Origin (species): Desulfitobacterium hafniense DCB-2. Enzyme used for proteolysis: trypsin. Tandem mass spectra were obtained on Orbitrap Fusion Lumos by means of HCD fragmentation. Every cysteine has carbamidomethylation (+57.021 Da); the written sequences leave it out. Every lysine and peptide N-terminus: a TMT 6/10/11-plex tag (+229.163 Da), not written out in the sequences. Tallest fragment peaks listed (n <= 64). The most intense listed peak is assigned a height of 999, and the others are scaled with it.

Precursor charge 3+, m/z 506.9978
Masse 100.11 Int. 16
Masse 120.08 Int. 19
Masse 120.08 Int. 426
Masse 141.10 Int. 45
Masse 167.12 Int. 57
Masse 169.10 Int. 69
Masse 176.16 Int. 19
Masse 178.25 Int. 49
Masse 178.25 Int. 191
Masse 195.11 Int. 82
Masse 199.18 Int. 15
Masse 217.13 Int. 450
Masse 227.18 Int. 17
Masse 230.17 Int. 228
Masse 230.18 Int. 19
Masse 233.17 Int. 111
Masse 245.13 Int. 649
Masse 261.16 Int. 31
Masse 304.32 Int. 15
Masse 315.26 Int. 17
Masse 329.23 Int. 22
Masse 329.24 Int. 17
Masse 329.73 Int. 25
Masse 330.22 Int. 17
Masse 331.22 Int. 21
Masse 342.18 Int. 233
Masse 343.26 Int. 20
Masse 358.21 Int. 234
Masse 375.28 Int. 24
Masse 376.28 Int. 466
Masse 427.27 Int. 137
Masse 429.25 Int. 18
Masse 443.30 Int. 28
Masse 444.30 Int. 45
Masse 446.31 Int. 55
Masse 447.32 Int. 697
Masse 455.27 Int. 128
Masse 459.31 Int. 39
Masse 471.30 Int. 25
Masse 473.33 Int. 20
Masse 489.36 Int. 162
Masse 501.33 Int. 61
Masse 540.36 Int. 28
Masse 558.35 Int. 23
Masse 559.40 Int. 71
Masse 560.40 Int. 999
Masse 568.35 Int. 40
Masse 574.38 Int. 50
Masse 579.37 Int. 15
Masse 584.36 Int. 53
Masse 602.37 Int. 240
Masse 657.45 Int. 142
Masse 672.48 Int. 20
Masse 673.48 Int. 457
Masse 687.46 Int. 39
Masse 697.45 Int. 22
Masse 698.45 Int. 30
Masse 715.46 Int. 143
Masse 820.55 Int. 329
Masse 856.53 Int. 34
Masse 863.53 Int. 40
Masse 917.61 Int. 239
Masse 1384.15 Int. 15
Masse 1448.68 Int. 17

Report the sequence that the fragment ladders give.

The precursor ion (m/z 506.9978, charge 3+) has a neutral mass of 1517.972 Da.

y series, C-terminal end first, starting from the mass of water plus a proton (19.018):
y1 376.28: +357.26 = K(+229.16)
y2 489.36: +113.08 = L/I
y3 560.40: +71.04 = A
y4 657.45: +97.05 = P
y6 917.61: +260.16 = a gap that could be F + L/I
Whole peptide (MH+) minus the last y ion: 601.37 = residues left unassigned

b series, N-terminal residue first, counted from a proton (1.007):
b1 331.22: +330.21 = T with the terminal +229.16
b2 444.30: +113.08 = L/I
b3 501.33: +57.03 = G
b4 602.37: +101.04 = T
b5 715.46: +113.09 = L/I

Joining the ladders at b 715.46 and y 657.45: 147.08 = F

Peptide match TLGTIFPALK; calc. mass 1517.959 Da. The mass differences alone cannot distinguish L from I.

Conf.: 99%
Annotated peaks:
y1+ 376.28
y2+ 489.36
y3+ 560.40
y4+ 657.45
y4++ 329.23
y6+ 917.61
y6++ 459.31
b1+ 331.22
b2+ 444.30
b3+ 501.33
b4+ 602.37
b5+ 715.46
b4-H2O+ 584.36
b5-H2O+ 697.45
a3+ 473.33
a4+ 574.38
a5+ 687.46
IFP internal 358.21
IFPA internal 429.25
F immonium 120.08
tag ion 230.17